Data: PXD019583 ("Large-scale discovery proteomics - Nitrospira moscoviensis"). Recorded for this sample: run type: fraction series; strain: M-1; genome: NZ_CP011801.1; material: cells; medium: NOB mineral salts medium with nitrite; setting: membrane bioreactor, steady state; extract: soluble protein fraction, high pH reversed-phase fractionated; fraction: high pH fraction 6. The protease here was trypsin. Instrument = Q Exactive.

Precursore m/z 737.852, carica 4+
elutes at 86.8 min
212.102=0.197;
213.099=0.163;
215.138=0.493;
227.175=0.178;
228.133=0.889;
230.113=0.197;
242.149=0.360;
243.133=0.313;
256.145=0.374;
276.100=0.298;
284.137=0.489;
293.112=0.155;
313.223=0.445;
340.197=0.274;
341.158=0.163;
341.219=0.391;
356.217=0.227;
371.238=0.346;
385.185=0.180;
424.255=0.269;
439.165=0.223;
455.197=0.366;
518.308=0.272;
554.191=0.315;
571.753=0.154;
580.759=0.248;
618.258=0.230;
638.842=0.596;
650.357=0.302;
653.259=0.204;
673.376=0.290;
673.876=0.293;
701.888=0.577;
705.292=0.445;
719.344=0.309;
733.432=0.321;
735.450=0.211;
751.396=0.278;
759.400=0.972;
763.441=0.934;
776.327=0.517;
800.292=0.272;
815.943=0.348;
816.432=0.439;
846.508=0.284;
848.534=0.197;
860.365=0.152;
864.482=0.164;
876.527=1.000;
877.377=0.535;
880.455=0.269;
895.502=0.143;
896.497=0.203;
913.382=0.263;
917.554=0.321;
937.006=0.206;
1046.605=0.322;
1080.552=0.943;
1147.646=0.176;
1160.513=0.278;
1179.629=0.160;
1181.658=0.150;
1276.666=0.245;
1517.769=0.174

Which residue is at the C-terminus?
H = histidine.

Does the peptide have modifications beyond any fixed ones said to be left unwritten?
Yes. Modification(s): oxidation on M1 and oxidation on M6.

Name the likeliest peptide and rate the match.
M[Oxidation]QYDVM[Oxidation]IPGGKPVGGLIPWTASYNQGH [firm, 99%]

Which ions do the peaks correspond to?
228.133  int GGL
877.377  y8+
776.327  y7+
705.292  y6+
341.219  int GGLI
455.197  y4+
554.191  b4+
276.100  b2+
1160.513  y10+
340.197  int PGGK
800.292  b6+
424.255  int PVGGL
913.382  b7+
580.759  y10++
618.258  y5+
439.165  b3+
653.259  b5+
212.102  b2-CH4SO+
385.185  int PWT
213.099  y2+
341.158  y3+
571.753  y10-H2O++
860.365  y8-NH3+

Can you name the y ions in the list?
y2, y3, y4, y5, y6, y7, y8 and y10.

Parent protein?
Uncharacterized protein (NITMOv2_4475, A0A0K2GIZ3), residues 192 to 218.

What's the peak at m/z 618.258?
Identity of m/z 618.258: y5+ - the last 5 residues (YNQGH), charge 1+.

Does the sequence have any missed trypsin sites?
Missed cleavages: none.